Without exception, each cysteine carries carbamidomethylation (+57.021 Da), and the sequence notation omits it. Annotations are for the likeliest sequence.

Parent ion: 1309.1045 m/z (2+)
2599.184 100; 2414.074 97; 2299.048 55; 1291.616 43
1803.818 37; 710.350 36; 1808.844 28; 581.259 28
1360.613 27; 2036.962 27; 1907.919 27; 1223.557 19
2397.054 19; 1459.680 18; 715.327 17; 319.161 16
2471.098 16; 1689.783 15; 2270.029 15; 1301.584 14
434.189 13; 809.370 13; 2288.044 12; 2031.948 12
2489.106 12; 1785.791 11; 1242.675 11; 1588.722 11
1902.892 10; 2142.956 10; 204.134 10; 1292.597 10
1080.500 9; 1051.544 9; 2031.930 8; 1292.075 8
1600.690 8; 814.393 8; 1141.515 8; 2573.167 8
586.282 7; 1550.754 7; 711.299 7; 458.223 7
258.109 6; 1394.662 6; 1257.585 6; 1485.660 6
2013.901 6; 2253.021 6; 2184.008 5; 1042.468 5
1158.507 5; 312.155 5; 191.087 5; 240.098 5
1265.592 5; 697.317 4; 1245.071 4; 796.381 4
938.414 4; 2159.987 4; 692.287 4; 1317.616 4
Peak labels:
204.134: y(2)
319.161: y(3)
434.189: y(4)
581.259: y(5)
809.370: y(7)
938.414: y(8)
1223.557: y(10)
1360.613: y(11)
1459.680: y(12)
1588.722: y(13)
1689.783: y(14)
1803.818: y(15)
1902.892: y(16)
2031.930: y(17)
2159.987: y(18)
1080.500: y(18)++
2288.044: y(19)
458.223: b(4)
586.282: b(5)
715.327: b(6)
814.393: b(7)
1257.585: b(11)
1394.662: b(12)
1550.754: b(13)
1808.844: b(15)
1907.919: b(16)
2036.962: b(17)
2184.008: b(18)
2299.048: b(19)
2414.074: b(20)
2471.098: b(21)
692.287: y(6)-H2O
1785.791: y(15)-H2O
2013.901: y(17)-H2O
2142.956: y(18)-NH3
2270.029: y(19)-H2O
312.155: b(3)-H2O
697.317: b(6)-H2O
796.381: b(7)-H2O
1141.515: b(10)-NH3
2397.054: b(20)-NH3
240.098: internal EQ-H2O
258.109: internal EQ
What it could be:
- VTEQQEVNTEVHREEVEFDDGK (almost certain)
Mods: none
Elemental formula: C109H169N31O44
Calculated monoisotopic mass: 2616.1940 Da
Precursor mass error: +0.2 ppm
Matched intensity: 68%
Cleavages seen: 19 of 21
Source protein: PRC-barrel domain protein (SRIMR7_11620, A0ABY3YY85)
Protein positions: 274-295
Measured neutral mass: 2616.194 Da

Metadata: Organism of origin: Streptomyces rimosus subsp. rimosus. The sample: material: cells. Proteins were cut into peptides with trypsin. Data were collected on Q Exactive HF. The software merged each recognised isotope cluster into one peak at charge 1.